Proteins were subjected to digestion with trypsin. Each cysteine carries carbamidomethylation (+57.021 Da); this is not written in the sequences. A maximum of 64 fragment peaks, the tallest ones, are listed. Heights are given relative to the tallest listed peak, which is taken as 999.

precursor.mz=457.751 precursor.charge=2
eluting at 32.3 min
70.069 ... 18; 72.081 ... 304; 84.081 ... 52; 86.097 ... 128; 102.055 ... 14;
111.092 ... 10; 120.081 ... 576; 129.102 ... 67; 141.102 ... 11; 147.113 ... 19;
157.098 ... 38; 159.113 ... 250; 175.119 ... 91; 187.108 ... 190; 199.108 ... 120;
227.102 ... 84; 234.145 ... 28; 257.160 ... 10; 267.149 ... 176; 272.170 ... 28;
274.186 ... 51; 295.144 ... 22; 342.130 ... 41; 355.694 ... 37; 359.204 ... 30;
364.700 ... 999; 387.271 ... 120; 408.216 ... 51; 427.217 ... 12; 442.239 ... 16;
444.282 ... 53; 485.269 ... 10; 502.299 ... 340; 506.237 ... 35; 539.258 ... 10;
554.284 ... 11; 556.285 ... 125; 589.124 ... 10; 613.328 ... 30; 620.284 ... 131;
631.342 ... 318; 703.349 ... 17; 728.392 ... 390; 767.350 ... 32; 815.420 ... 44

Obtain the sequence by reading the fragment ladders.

Precursor: m/z 457.751; charge: 2+; neutral mass: 913.487 Da.

y ladder, read from the C-terminal end, beginning with water plus a proton (19.018):
y1 175.119: +156.101 = R
y2 274.186: +99.067 = V
y3 387.271: +113.085 = L/I
y4 502.299: +115.028 = D
y5 631.342: +129.043 = E
y6 728.392: +97.050 = P
y7 815.420: +87.028 = S
From the final y ion to the full peptide (MH+): 99.07 = V

The spectrum matches VSPEDIVR, whose calculated mass is 913.487 Da. These steps cannot tell L from I.

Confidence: 0.99
Ions assigned: 175.119 = y(1), 274.186 = y(2), 387.271 = y(3), 502.299 = y(4), 631.342 = y(5), 728.392 = y(6), 364.700 = y(6)^2, 815.420 = y(7), 408.216 = y(7)^2, 187.108 = b(2), 257.160 = y(2)-NH3, 485.269 = y(4)-NH3, 613.328 = y(5)-H2O, 355.694 = y(6)-H2O^2, 159.113 = a(2), 199.108 = internal PE-CO, 227.102 = internal PE, 342.130 = internal PED, 554.284 = internal PEDIV, 72.081 = V immonium, 86.097 = L/I immonium, 102.055 = E immonium